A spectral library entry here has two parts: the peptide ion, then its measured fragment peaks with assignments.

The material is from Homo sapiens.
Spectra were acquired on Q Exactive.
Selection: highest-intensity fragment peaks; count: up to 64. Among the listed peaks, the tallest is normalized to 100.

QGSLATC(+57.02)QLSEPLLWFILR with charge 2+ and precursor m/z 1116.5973
175.119 | 20 = y1; 186.088 | 19 = b2; 240.134 | 7;
255.108 | 14 = b3-H2O; 262.086 | 5 = int. TC(+57.02); 273.119 | 22 = b3;
288.203 | 15 = y2; 289.097 | 11 = int. C(+57.02)Q; 323.171 | 5;
329.182 | 9 = int. QLS; 340.198 | 7; 341.181 | 28;
351.166 | 6; 368.193 | 17 = b4-H2O; 369.175 | 28 = b4-NH3;
386.205 | 8 = b4; 390.143 | 17 = int. TC(+57.02)Q; 401.288 | 18 = y3;
405.214 | 8; 412.220 | 7; 429.248 | 5 = a5;
439.230 | 9 = b5-H2O; 440.214 | 34 = b5-NH3; 457.242 | 8 = b5;
503.229 | 6 = int. TC(+57.02)QL; 522.273 | 7; 523.251 | 22;
540.277 | 13 = b6-H2O; 541.263 | 24 = b6-NH3; 548.355 | 43 = y4;
574.266 | 6; 683.286 | 9; 700.307 | 9 = b7-H2O;
718.323 | 6 = b7; 734.435 | 42 = y5; 828.367 | 6 = b8-H2O;
829.361 | 9; 847.513 | 15 = y6; 896.458 | 7;
941.464 | 7; 942.441 | 15 = b9-NH3; 1057.656 | 100 = y8;
1099.082 | 8; 1107.591 | 45 = precursor-H2O^2+; 1151.512 | 12;
1157.524 | 10 = b11-H2O; 1177.629 | 6; 1186.699 | 34 = y9;
1264.604 | 8; 1273.730 | 97 = y10; 1377.680 | 11;
1386.817 | 43 = y11; 1497.862 | 8; 1498.825 | 7;
1514.870 | 37 = y12; 1547.791 | 8; 1604.802 | 20;
1674.905 | 49 = y13; 1717.892 | 11; 1757.935 | 5 = y14-H2O;
1758.927 | 6 = y14-NH3; 1775.953 | 58 = y14; 1846.998 | 30 = y15;
1961.089 | 5
Confidence: 99%